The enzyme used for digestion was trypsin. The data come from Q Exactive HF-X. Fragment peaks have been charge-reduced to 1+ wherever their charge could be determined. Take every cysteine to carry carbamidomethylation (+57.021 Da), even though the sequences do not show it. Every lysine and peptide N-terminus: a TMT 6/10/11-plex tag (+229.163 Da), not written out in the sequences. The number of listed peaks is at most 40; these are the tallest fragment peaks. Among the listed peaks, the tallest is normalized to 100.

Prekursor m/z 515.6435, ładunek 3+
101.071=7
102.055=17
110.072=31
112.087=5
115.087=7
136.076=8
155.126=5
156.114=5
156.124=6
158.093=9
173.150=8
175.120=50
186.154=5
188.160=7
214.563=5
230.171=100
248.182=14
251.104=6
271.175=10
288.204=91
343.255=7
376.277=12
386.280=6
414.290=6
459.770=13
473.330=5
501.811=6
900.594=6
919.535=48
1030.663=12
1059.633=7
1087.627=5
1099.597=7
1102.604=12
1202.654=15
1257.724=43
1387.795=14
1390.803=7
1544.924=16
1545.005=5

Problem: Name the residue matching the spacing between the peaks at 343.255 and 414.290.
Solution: Subtraction gives 71.035, which matches the residue mass of alanine (A) (71.037).

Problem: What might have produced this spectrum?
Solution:
#1 LAKENQDIR	high, 99%

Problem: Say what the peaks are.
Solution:
Imm-Q: 101.071
Imm-E: 102.055
Imm-R-NH3: 112.087
y1-NH3: 158.093
y1: 175.120
tag ion: 230.171
y2-NH3: 271.175
y2: 288.204
b1: 343.255
b3 2+: 386.280
b2: 414.290
b4: 900.594
b7: 1257.724
precursor: 1544.924

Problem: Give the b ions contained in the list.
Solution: b1, b2, b3, b4 and b7.

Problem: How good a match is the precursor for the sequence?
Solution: Calculation gives m/z 515.6435, hence an error of -0.1 ppm.

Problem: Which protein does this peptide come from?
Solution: Pre-B-cell leukemia transcription factor-interacting protein 1 (PBXIP1, Q96AQ6), residues 275 to 283.